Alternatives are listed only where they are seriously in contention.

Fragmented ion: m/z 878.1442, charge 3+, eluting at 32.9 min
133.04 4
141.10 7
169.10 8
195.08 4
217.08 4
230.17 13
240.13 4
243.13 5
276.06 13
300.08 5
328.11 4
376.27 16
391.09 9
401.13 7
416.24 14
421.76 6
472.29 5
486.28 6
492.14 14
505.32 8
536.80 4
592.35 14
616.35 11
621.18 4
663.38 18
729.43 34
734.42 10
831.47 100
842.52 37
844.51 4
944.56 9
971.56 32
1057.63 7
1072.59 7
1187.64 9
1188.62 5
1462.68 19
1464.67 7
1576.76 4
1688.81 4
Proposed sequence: (tmt)-LEGSILETDC(cam)DILIPAASEK(tmt) - 99%
Modified residues: a TMT 6/10/11-plex tag on the N-terminus, carbamidomethylation on C10 and a TMT 6/10/11-plex tag on K20; Mass error: +0.9 ppm; Matched intensity: 87%; Cleavages seen: 16 of 19; Neutral mass: 2631.411 Da; Stretches of unproven order: L1-E2, G3-S4, C10-D11
Peak assignments: 133.04: imm. C(cam), 141.10: int(PA-CO), 169.10: int(PA), 217.08: int(TD), 230.17: tag ion, 240.13: int(PAA), 243.13: int(LE), 276.06: int(DC(cam)), 376.27: y(1), 391.09: int(DC(cam)D), 416.24: y(6)++, 472.29: b(2), 492.14: int(TDC(cam)D), 505.32: y(2), 592.35: y(3), 616.35: b(4), 663.38: y(4), 729.43: b(5), 734.42: y(5), 831.47: y(6), 842.52: b(6), 944.56: y(7), 971.56: b(7), 1057.63: y(8), 1072.59: b(8), 1187.64: b(9), 1462.68: b(11)

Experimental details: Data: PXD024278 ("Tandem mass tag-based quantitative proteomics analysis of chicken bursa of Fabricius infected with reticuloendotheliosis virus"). Species sampled: Gallus gallus. Sample details: strain: specific-pathogen-free chicken; material: bursa of Fabricius; fraction: 8. The proteins underwent trypsin digestion. Precursors were fragmented using HCD; instrument: Q Exactive Plus.